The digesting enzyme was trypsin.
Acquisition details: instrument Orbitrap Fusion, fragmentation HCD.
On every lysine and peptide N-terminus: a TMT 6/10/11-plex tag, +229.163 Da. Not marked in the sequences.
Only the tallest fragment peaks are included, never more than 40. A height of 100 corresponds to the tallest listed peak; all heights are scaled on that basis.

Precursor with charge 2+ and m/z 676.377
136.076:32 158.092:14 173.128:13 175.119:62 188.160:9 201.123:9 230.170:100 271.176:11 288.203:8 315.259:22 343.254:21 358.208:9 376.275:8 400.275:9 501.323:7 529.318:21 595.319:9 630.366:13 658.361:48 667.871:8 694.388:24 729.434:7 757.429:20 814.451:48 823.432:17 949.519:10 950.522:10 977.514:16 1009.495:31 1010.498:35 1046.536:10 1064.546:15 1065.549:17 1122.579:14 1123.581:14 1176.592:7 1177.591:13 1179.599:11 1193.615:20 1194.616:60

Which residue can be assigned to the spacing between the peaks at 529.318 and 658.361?
For a gap of 129.043, the match is glutamate (E), with residue mass 129.043.

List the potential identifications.
LGEEVGYSIR, probability 0.99

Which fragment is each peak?
Y immonium: 136.076
y1-NH3: 158.092
int SI-CO: 173.128
y1: 175.119
int SI: 201.123
intact tag: 230.170
y2-NH3: 271.176
y2: 288.203
a1: 315.259
b1: 343.254
y3-NH3: 358.208
b2: 400.275
a3: 501.323
b3: 529.318
y5: 595.319
a4: 630.366
b4: 658.361
y6: 694.388
a5: 729.434
b5: 757.429
b6: 814.451
y7: 823.432
a7: 949.519
a7 M+1: 950.522
b7: 977.514
y9: 1009.495
y9 M+1: 1010.498
b8-H2O: 1046.536
b8: 1064.546
b8 M+1: 1065.549

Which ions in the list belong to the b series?
b1, b2, b3, b4, b5, b6, b7 and b8.

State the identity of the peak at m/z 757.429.
Ion: b5. m/z: 757.429. Corresponds to the first 5 residues (LGEEV), charge 1+.